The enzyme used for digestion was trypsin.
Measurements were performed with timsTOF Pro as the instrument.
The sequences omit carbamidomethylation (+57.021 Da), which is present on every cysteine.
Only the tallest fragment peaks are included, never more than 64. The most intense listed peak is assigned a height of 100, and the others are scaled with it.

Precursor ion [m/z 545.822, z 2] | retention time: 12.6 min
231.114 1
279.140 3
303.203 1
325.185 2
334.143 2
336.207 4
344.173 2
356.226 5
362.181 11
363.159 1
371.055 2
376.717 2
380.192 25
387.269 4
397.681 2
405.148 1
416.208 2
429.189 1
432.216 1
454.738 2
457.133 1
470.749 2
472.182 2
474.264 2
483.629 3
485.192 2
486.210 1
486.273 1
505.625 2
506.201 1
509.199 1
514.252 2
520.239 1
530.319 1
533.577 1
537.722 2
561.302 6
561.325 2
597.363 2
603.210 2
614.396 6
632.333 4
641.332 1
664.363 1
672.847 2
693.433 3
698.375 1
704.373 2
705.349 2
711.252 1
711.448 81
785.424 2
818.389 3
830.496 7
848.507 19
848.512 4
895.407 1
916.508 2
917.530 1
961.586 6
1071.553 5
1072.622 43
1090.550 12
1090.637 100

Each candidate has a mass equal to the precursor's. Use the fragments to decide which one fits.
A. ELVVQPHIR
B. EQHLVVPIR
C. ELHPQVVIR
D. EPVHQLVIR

The answer is C, ELHPQVVIR. Matching the b and y ions to the spectrum gives 3 for A, 2 for B, 9 for C and 4 for D.

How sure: confident
Explained peaks: [(325.19, "internal-PQV"), (344.17, "b6-17^2+"), (356.23, "y6^2+"), (362.18, "b3-18"), (380.19, "b3"), (387.27, "y3"), (597.36, "y5-17"), (614.40, "y5"), (704.37, "b6"), (711.45, "y6"), (785.42, "b7-18"), (848.51, "y7"), (916.51, "b8"), (961.59, "y8"), (1090.64, "precursor")]